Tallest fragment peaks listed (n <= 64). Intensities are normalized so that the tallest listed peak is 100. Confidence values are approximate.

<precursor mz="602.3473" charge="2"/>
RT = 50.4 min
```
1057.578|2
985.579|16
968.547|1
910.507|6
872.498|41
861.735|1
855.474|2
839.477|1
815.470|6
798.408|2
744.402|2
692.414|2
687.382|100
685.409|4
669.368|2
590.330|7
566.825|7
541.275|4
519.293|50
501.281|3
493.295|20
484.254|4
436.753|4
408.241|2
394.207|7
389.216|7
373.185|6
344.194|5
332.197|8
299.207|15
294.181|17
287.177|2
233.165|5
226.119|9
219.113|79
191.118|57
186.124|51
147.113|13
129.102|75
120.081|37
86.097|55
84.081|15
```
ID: AFIGKPAPQFK (99%)
PTMs: none
Elemental formula: C59H90N14O13
Calculated mass: 1202.6812 Da
Explained intensity: 97%
Source protein: Peroxiredoxin prdx-2 (prdx-2, A0A0K3AUJ9)
Protein positions: 10-20
Protein's organism: Caenorhabditis elegans
Neutral mass: 1202.680 Da
Order not fixed by the main ion series: P8-Q9
Interpreted peaks: [(147.113, "y1"), (294.181, "y2"), (519.293, "y4"), (590.330, "y5"), (687.382, "y6"), (344.194, "y6 2+"), (815.470, "y7"), (408.241, "y7 2+"), (872.498, "y8"), (436.753, "y8 2+"), (985.579, "y9"), (493.295, "y9 2+"), (566.825, "y10 2+"), (219.113, "b2"), (332.197, "b3"), (389.216, "b4"), (685.409, "b7"), (910.507, "b9"), (1057.578, "b10"), (129.102, "y1-H2O"), (501.281, "y4-H2O"), (855.474, "y8-NH3"), (968.547, "y9-NH3"), (191.118, "a2"), (186.124, "internal GK"), (226.119, "internal PQ"), (299.207, "internal IGK"), (373.185, "internal PQF"), (394.207, "internal PAPQ"), (541.275, "internal PAPQF"), (84.081, "Imm-K-NH3"), (86.097, "Imm-L/I"), (120.081, "Imm-F")]

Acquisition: Sample from Caenorhabditis elegans. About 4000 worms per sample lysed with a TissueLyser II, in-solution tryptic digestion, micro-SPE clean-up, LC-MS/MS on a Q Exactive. Experimental condition: material: whole worms; extract: tryptic digest of worm lysate. The proteins were cleaved with trypsin. Instrument = Q Exactive.